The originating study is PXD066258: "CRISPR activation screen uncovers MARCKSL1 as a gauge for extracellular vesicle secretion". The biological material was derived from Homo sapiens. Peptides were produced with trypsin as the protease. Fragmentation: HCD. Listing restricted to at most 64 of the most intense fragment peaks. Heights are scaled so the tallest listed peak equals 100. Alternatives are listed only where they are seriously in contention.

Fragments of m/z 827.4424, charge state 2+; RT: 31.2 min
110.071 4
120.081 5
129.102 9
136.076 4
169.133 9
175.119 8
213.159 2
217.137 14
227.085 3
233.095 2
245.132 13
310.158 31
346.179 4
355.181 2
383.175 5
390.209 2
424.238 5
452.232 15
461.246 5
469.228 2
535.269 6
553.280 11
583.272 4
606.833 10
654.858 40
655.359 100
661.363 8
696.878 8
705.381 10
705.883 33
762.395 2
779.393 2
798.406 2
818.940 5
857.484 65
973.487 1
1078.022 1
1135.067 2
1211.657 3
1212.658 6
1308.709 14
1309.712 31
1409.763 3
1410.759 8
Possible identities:
1. LMTPK(+226.08)PVSIATNR, probable
Monoisotopic mass: 1652.8742 Da
Precursor mass error: -2.4 ppm
Share of listed intensity explained: 45%
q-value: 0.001
Observed mass: 1652.870 Da
Stretches of unproven order: L1-M2, P6-V7, S8-I9, T11-N12
Ion assignments: 175.119: y1; 217.137: a2; 233.095: int MT; 245.132: b2; 346.179: b3; 390.209: y3; 424.238: int PK(+226.08)-CO; 452.232: int PK(+226.08); 461.246: y4; 535.269: int TPK(+226.08)-H2O; 553.280: int TPK(+226.08); 654.858: y10²⁺; 661.363: y6; 705.381: y11²⁺; 762.395: y12-NH3²⁺; 779.393: b5-H2O; 857.484: y8; 1211.657: y9; 1308.709: y10; 1409.763: y11